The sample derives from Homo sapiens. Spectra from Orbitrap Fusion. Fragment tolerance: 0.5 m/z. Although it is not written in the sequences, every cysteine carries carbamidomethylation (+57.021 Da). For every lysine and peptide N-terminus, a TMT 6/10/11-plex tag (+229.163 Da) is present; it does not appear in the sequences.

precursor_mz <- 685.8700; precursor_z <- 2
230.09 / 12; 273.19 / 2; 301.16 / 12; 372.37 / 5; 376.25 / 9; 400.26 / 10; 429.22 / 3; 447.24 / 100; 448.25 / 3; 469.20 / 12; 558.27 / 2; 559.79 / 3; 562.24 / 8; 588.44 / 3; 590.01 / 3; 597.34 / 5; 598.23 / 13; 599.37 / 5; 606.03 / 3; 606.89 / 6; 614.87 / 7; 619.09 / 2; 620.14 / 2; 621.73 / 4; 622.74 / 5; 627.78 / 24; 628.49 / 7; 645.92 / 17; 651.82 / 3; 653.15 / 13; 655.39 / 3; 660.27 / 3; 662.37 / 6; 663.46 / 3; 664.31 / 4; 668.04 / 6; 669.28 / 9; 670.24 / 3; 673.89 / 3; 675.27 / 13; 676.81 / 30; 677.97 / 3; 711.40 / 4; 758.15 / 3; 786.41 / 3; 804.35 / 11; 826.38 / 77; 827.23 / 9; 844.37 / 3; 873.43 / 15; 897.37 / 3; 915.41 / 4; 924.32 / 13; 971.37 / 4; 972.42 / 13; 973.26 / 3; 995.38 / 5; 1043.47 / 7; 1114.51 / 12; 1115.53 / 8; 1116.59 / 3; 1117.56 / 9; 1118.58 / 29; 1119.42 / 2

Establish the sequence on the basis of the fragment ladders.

Charge 2+ and m/z 685.8700 put the neutral mass of the precursor at 1369.725 Da.

From the C-terminus, the y series, with water plus one proton (19.018) as its origin:
y1 376.25: +357.23 = K(+229.16)
y2 447.24: +70.99 = A
y3 562.24: +115.00 = D
y4 675.27: +113.03 = L/I
y5 804.35: +129.08 = E
y(n) 971.37: +167.02 = residues not identified by this step
Delta (MH+ - last y): 399.36 = tentatively A + V, or G + L/I, after taking off the terminal +229.16, order unknown

b series, read from the N-terminus, beginning at a proton (1.007):
b1 301.16: +300.15 = A with the terminal +229.16
b2 400.26: +99.10 = V
b(n) 924.32: +524.06 = residues not identified by this step
b(n) 995.38: +71.06 = A
How far from the last b ion to MH+ minus water? 357.34 = K(+229.16)

That gives AV{167.02}ELDAK; these steps do not settle the rest. Each L may be isoleucine.

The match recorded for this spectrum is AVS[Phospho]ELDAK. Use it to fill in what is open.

Gap 167.02 -> S[Phospho] (166.998)
The peptide's calculated mass is 1369.726 Da.

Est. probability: 0.99
Fragment annotation: 447.24 y2, 826.38 b6-H3PO4, 676.81 precursor-H2O++, 873.43 y6-H3PO4, 972.42 y7-H3PO4, 924.32 b6, 675.27 y4, 598.23 b4-H3PO4, 301.16 b1, 469.20 b3-H3PO4, 804.35 y5, 400.26 b2, 376.25 y1, 827.23 b6-H3PO4 isotope, 562.24 y3, 995.38 b7, 599.37 b4-H3PO4 isotope, 711.40 b5-H3PO4, 971.37 y6, 897.37 b7-H3PO4, 448.25 y2 isotope, 429.22 y2-H2O, 786.41 y5-H2O, 973.26 y7-H3PO4 isotope, 273.19 a1